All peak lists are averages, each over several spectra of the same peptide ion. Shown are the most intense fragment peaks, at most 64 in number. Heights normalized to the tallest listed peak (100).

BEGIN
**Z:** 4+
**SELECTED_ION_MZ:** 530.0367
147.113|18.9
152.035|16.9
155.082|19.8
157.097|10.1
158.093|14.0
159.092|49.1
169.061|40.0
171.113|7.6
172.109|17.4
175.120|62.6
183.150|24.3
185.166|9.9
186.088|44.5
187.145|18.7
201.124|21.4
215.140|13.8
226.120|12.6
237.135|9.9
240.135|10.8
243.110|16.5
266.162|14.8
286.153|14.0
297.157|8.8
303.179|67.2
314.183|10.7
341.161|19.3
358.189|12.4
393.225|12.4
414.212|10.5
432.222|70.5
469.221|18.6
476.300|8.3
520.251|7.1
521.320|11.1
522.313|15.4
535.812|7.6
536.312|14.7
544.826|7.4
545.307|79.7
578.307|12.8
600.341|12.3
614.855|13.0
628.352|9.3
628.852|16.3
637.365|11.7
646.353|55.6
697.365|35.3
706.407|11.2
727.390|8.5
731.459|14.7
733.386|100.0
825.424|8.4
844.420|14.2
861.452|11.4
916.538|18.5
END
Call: GQGVVHKPIPGWQSTLEQR
Probability: 99%
Also possible: n/a
Modifications: none; Formula: C94H149N29O27; Calculated monoisotopic mass: 2116.1178 Da; Bonds covered: 13 of 18; Protein match: Putative oxidoreductase YceM (yceM, P75931); Species: Escherichia coli; Residues the ladder does not order: G1-Q2, V4-H6, P8-I9, P10-G11
Ions assigned:
| m/z | ion |
|---|---|
| 175.120 | y1 |
| 303.179 | y2 |
| 432.222 | y3 |
| 545.307 | y4 |
| 646.353 | y5 |
| 733.386 | y6 |
| 861.452 | y7 |
| 186.088 | b2 |
| 243.110 | b3 |
| 578.307 | b6 |
| 706.407 | b7 |
| 916.538 | b9 |
| 535.812 | b11++ |
| 628.852 | b12++ |
| 286.153 | y2-NH3 |
| 414.212 | y3-H2O |
| 358.189 | y6-H2O++ |
| 844.420 | y7-NH3 |
| 697.365 | y12-H2O++ |
| 169.061 | b2-NH3 |
| 393.225 | b8-H2O++ |
| 727.390 | b14-H2O++ |
| 158.093 | a2 |
| 155.082 | internal-PG |
| 157.097 | internal-GV |
| 187.145 | internal-TL-CO |
| 215.140 | internal-TL |
| 237.135 | internal-VH |
| 266.162 | internal-HK |
| 341.161 | internal-PGW |
| 469.221 | internal-PGWQ |
| 476.300 | internal-HKPI |
| 159.092 | Imm-W |

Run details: Organism(s): Escherichia coli. Fragmentation: HCD.